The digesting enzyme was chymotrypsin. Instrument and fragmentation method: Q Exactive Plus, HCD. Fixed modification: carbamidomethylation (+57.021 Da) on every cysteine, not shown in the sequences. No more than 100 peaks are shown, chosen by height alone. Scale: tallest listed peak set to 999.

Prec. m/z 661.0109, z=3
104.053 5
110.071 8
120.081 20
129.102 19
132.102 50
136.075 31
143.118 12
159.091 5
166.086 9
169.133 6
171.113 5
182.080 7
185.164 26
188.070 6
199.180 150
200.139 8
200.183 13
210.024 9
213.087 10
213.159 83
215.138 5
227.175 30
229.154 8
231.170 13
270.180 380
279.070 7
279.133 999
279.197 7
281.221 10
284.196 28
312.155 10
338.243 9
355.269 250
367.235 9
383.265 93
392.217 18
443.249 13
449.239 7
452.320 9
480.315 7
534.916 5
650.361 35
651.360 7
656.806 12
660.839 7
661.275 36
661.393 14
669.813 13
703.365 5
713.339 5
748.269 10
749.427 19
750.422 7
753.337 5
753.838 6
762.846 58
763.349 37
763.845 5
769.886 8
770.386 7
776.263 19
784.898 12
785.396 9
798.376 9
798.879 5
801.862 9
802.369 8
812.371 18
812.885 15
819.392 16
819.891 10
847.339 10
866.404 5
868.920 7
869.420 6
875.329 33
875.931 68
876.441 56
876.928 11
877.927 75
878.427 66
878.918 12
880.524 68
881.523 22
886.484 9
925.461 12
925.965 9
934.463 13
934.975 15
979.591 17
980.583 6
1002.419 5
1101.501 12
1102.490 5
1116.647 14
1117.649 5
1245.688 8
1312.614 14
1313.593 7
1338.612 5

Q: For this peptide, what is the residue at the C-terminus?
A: Leucine or isoleucine [L/I].

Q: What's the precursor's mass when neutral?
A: Computed: 1980.011 Da. Method: (m/z − 1.00728) × 3.

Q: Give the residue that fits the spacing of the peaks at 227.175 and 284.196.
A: With a residue mass of 57.021, glycine (G) matches the gap of 57.021.

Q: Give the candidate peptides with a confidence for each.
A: LIGEYCEHVPRIAPDVL
How sure: firm

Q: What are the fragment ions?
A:
- H immonium, 110.071
- y1, 132.102
- Y immonium, 136.075
- a2, 199.180
- a2 isotope, 200.183
- y2-H2O, 213.159
- b2, 227.175
- y2, 231.170
- b3, 284.196
- int PDV, 312.155
- y4, 443.249
- int PRIAPD, 650.361
- int PRIAPD isotope, 651.360
- y12^2+, 703.365
- b13^2+, 769.886
- b13^2+ isotope, 770.386
- y13^2+, 784.898
- y13^2+ isotope, 785.396
- y15-H2O^2+, 868.920
- y15-H2O^2+ isotope, 869.420
- b15^2+, 875.931
- y15^2+, 877.927
- y15^2+ isotope, 878.427
- y8, 880.524
- y8 isotope, 881.523
- b16^2+, 925.461
- b16^2+ isotope, 925.965
- y16^2+, 934.463
- y9, 979.591
- b9, 1101.501
- y10, 1116.647
- y10 isotope, 1117.649
- y11, 1245.688